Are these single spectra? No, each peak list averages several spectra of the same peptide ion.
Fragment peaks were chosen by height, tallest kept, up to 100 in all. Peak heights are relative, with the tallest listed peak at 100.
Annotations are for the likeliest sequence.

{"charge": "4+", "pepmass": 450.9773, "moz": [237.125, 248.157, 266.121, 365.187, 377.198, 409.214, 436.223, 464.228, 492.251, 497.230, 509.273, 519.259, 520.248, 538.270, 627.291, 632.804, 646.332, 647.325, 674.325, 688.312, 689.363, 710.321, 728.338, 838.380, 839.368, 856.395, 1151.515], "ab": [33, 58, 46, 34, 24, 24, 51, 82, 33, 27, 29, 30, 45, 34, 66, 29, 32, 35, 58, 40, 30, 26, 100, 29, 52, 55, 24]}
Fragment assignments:
y2	248.157
y3	377.198
y4	464.228
y5	627.291
y6	728.338
y7	856.395
y8++	497.230
y10	1151.515
y11++	632.804
b4	409.214
y6-H2O	710.321
y7-H2O	838.380
y7-NH3	839.368
b5-H2O	519.259
b5-NH3	520.248
int HQ	266.121
int VHQ	365.187
int AVHQ	436.223
Best hit: TAVHQLTGHQTYSETK
Probability: 0.99
PTMs: none; Share of listed intensity explained: 71%; Order taken from the database: T1-H4, T7-G8, T15-K16

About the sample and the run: The sample was prepared from Zea mays. Fragmentation mode: CID.